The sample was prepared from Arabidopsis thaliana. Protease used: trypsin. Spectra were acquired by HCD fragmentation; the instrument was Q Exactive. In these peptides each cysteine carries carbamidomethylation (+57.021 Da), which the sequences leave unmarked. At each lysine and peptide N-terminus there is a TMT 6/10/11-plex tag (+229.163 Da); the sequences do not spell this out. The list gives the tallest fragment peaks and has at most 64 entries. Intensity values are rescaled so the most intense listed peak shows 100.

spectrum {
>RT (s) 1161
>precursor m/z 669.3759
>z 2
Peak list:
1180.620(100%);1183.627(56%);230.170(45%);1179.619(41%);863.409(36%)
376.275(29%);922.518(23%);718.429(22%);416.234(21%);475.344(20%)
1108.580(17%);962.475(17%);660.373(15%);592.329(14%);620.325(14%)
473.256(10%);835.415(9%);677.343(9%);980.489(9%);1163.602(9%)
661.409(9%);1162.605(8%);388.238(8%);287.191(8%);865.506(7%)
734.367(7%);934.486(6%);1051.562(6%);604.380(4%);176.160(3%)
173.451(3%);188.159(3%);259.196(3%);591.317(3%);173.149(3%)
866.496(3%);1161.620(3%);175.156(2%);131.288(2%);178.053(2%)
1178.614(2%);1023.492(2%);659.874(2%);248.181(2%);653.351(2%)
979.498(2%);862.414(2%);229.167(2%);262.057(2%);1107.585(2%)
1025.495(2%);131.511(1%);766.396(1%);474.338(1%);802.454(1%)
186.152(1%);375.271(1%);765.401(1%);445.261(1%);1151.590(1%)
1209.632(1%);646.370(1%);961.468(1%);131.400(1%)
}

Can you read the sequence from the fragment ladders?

Neutral precursor mass: 1336.737 Da, from m/z 669.3759 at charge 2+.

The y ions, taken from the C-terminus, build up from water plus a proton (19.018):
y1 376.275: +357.257 = K(+229.16)
y2 475.344: +99.069 = V
y3 604.380: +129.036 = E
y4 661.409: +57.029 = G
y5 718.429: +57.020 = G
y7 922.518: +204.089 = perhaps F + G (order unknown)
y8 1051.562: +129.044 = E
Step from the last y ion to MH+: 286.18 = G with the terminal +229.16

b ladder, starting at 1.007 for a proton, read from the N-terminus:
b1 287.191: +286.184 = G with the terminal +229.16
b2 416.234: +129.043 = E
b3 473.256: +57.022 = G
b4 620.325: +147.069 = F
b5 677.343: +57.018 = G
b6 734.367: +57.024 = G
b7 863.409: +129.042 = E
b8 962.475: +99.066 = V
Between the last b ion and the whole peptide (MH+ - H2O): 357.26 = K(+229.16)

So the match is GEGFGGEVK, and its mass works out to 1336.739 Da.

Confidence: 99%
Marked peaks:
230.17 → tag ion
259.20 → a1
287.19 → b1
376.28 → y1
388.24 → a2
416.23 → b2
445.26 → a3
473.26 → b3
475.34 → y2
592.33 → a4
604.38 → y3
620.33 → b4
660.37 → precursor-18(2+)
661.41 → y4
677.34 → b5
718.43 → y5
734.37 → b6
835.42 → a7
863.41 → b7
922.52 → y7
934.49 → a8
962.48 → b8
1051.56 → y8